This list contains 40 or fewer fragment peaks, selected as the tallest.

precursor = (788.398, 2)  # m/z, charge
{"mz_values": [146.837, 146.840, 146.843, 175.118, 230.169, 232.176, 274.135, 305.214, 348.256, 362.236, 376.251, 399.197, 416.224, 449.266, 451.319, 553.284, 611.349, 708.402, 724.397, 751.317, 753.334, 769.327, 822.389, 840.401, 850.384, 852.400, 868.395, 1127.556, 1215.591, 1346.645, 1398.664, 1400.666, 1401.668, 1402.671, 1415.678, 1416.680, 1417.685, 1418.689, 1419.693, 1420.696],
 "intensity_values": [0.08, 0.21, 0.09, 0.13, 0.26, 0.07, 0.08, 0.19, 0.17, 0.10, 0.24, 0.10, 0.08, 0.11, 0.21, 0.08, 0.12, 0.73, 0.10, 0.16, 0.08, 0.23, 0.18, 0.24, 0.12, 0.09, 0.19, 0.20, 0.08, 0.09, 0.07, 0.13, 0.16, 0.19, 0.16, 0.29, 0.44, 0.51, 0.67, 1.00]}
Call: no confident match
Measured neutral mass: 1574.781 Da

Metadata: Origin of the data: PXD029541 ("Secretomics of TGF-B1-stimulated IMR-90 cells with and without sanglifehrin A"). Sample: Homo sapiens. The digesting enzyme was trypsin.